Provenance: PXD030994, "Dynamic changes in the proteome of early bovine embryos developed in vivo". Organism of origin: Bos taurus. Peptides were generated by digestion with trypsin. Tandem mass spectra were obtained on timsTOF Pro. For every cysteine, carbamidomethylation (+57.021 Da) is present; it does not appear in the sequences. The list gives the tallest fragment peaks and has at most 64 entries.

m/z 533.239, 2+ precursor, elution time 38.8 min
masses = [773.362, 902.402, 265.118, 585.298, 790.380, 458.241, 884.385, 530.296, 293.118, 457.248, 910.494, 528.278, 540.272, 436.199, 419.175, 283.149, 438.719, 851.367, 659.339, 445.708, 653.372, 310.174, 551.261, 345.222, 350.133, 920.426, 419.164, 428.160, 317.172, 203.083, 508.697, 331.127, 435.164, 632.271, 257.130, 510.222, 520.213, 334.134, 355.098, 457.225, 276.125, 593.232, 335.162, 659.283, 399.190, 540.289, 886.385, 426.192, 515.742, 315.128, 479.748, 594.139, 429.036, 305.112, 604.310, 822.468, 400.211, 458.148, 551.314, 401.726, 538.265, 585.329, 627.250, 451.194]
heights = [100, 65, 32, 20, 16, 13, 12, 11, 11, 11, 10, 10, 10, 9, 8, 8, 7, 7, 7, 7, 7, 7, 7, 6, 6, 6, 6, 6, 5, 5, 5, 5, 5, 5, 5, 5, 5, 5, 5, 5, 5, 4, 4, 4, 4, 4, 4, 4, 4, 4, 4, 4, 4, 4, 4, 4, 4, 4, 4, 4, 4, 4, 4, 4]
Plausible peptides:
1. YEGMGAFYK - 0.99
PTMs: none
Chemical formula: C50H68N10O14S
Intensity explained: 45%
Bonds covered: 7 of 8
Observed mass: 1064.463 Da
Order not fixed by the main ion series: Y8-K9
Labelled peaks: a2 265.118, y2 310.174, b3 350.133, y3 457.248, y4 528.278, y5 585.298, y7 773.362, y8-H2O 884.385, y8 902.402